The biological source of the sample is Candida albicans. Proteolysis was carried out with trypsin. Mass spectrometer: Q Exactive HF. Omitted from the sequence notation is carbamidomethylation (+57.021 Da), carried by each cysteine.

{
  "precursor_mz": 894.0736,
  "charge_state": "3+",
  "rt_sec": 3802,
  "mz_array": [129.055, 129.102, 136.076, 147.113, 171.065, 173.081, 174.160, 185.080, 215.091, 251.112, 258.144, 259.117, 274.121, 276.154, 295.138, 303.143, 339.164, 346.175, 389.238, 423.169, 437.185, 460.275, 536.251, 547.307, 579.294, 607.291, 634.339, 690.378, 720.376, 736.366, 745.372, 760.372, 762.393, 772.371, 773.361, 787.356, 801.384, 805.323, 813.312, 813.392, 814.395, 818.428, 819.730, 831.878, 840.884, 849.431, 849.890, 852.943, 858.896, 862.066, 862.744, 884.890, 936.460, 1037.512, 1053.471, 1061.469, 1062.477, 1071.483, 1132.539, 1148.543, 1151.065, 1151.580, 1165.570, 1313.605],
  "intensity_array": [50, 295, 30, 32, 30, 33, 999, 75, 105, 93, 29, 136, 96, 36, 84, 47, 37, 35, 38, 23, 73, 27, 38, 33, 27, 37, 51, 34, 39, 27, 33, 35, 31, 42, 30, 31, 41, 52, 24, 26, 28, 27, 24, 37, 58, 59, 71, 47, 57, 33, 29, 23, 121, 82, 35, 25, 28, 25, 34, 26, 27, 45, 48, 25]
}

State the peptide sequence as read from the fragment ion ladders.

Precursor m/z 894.0736, charge 3+, neutral mass 2679.199 Da.

Here is the y series, read from the C-terminus and starting from water plus a proton (19.018):
y1 147.113: +128.095 = K
y2 276.154: +129.041 = E
y3 389.238: +113.084 = L/I
y4 460.275: +71.037 = A
y5 547.307: +87.032 = S
y6 634.339: +87.032 = S
y7 762.393: +128.054 = Q
y8 849.431: +87.038 = S
y9 936.460: +87.029 = S
y10 1037.512: +101.052 = T
y11 1165.570: +128.058 = Q
Delta (MH+ - last y): 1514.64 = unidentified residues

b ladder (N-terminus first), start = proton (1.007):
b2 274.121: +273.114 = possibly C(+57.02) + L/I, or S + W
b3 437.185: +163.064 = Y
b4 536.251: +99.066 = V
b5 607.291: +71.040 = A
b6 720.376: +113.085 = L/I

From b 720.376, y 1165.570 and the neutral mass: 795.27 = unidentified residues

These singly charged ions give only part of the sequence: (273.114 Da)YVAL(795.27 Da)QTSSQSSALEK. L stands for leucine or isoleucine, which have the same mass.

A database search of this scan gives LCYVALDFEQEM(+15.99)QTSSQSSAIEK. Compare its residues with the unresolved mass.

The gap of 273.114 is LC(+57.02), calculated 273.115.
The gap of 795.27 is DFEQEM(+15.99), calculated 795.275.
Peptide mass: 2679.204 Da (calculated).

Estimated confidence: 99%
Annotated peaks: 129.102 (y(1)-H2O); 136.076 (imm Y); 147.113 (y(1)); 258.144 (y(2)-H2O); 274.121 (b(2)); 276.154 (y(2)); 389.238 (y(3)); 423.169 (internal CYV); 437.185 (b(3)); 460.275 (y(4)); 536.251 (b(4)); 547.307 (y(5)); 579.294 (a(5)); 607.291 (b(5)); 634.339 (y(6)); 720.376 (b(6)); 745.372 (y(7)-NH3); 762.393 (y(7)); 849.431 (y(8)); 936.460 (y(9)); 1037.512 (y(10)); 1148.543 (y(11)-NH3); 1165.570 (y(11))